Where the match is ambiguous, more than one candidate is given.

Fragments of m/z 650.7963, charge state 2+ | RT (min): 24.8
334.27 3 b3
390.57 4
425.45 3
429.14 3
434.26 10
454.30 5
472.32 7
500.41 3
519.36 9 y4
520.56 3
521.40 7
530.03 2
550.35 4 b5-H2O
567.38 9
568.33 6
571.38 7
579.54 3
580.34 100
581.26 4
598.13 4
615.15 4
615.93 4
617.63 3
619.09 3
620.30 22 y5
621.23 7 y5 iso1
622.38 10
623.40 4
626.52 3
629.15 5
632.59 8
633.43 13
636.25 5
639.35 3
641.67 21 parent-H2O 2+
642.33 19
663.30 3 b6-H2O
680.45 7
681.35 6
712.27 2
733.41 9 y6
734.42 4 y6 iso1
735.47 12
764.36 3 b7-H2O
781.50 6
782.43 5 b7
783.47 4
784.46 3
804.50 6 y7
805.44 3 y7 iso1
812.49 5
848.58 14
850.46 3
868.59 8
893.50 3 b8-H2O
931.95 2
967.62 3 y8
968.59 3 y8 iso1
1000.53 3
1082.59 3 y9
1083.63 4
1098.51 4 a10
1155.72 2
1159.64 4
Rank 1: SMDYAITETNR - almost certain, 99%
Mods: none
Bonds covered: 6 of 10
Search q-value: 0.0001
Species: Eubacterium limosum
Measured neutral mass: 1299.578 Da
Order not shown by the fragments: S1-M2, E8-R11

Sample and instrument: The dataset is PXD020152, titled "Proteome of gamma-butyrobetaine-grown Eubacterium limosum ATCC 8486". organism=Eubacterium limosum. The sample: strain: ATCC 8486; genome: CP019962.1; material: cells; treatment: gamma-butyrobetaine as growth substrate; dose: 50 mM; medium: defined anaerobic low salt medium. The sample was digested using trypsin. Acquired on Orbitrap Fusion. Fragment m/z values are accurate only to about 0.5.